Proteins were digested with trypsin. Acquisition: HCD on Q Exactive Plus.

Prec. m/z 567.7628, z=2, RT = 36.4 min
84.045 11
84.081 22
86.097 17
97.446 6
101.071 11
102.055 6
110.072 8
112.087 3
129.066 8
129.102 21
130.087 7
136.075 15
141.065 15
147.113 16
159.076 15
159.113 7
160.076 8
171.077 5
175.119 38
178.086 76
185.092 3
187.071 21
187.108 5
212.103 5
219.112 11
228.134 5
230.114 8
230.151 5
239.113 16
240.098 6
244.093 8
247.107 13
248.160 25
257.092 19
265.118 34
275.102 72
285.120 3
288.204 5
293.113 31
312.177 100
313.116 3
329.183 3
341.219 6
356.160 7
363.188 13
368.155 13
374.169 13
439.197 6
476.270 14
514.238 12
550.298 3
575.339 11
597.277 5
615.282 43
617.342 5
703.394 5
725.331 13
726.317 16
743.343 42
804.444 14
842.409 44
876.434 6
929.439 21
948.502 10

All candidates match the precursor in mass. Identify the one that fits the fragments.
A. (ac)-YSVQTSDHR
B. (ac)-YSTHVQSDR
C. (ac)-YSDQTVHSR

Candidate A, (ac)-YSVQTSDHR.

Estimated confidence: strong
Interpreted peaks:
- imm(Q-NH3), 84.05
- imm(Q), 101.07
- imm(H), 110.07
- imm(R-NH3), 112.09
- imm(Y), 136.08
- internal-SV-CO, 159.11
- y1+, 175.12
- a1+, 178.09
- internal-SV, 187.11
- internal-QT-H2O, 212.10
- internal-VQ, 228.13
- internal-QT, 230.11
- a2+, 265.12
- b2-H2O+, 275.10
- b2+, 293.11
- y2+, 312.18
- internal-VQT, 329.18
- b3-H2O+, 374.17
- y4+, 514.24
- y5-H2O+, 597.28
- y5+, 615.28
- y6-H2O+, 725.33
- y6-NH3+, 726.32
- y6+, 743.34
- y7+, 842.41
- y8+, 929.44